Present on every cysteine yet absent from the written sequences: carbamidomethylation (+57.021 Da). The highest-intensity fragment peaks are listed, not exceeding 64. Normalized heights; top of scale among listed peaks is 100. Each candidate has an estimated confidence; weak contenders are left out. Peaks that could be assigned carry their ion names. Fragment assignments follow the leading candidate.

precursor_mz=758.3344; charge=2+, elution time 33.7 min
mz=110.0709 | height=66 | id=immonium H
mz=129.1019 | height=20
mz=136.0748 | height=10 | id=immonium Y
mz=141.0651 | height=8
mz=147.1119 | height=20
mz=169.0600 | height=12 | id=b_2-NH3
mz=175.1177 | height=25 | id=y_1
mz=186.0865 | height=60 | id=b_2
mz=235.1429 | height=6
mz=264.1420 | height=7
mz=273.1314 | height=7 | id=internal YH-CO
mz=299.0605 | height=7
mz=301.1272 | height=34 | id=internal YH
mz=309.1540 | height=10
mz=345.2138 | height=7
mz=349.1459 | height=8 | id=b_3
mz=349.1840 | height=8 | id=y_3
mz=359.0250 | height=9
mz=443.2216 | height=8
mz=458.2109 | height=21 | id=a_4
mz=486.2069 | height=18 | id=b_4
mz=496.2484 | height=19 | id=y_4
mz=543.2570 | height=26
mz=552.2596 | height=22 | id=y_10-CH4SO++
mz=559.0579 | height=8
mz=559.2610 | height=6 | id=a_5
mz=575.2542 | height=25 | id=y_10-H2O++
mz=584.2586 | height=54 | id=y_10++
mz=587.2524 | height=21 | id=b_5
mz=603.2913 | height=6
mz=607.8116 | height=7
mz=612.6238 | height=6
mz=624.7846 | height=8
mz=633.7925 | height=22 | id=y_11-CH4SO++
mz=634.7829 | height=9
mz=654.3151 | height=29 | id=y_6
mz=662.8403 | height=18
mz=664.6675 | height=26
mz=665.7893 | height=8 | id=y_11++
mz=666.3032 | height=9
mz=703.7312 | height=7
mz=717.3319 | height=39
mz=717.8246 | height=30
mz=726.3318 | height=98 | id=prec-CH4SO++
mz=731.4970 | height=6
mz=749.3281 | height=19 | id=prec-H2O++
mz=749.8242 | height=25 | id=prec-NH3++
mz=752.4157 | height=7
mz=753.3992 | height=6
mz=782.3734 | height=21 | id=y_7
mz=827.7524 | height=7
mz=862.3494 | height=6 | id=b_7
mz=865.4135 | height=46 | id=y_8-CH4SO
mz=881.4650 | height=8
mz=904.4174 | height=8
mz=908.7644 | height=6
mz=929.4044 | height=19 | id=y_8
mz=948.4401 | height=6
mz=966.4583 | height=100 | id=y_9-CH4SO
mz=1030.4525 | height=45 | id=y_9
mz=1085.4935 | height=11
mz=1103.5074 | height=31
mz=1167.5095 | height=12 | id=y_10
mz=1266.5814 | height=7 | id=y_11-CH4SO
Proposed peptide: GQYHTM[+15.9949]QTGFSSR (prob. 0.99)
Modifications: oxidation on M6 | Molecular formula: C63H94N20O22S | Theoretical neutral mass: 1514.6572 Da | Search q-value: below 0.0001 | Organism: Mus musculus | Residues the ladder does not order: G1-Q2, T8-G9

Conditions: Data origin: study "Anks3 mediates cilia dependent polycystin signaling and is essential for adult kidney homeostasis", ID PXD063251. The biological source of the sample is Mus musculus. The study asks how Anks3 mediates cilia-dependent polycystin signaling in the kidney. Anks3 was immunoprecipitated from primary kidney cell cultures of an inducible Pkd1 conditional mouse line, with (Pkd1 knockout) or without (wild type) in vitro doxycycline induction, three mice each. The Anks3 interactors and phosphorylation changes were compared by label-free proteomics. Sample conditions: strain: Pkd1 flox/flox; Pax8rtTA; TetOCre; material: primary kidney cell culture; extract: anti-Anks3 immunoprecipitate, 75 kDa gel band. Protease used: trypsin. Spectra were acquired on Q Exactive Plus.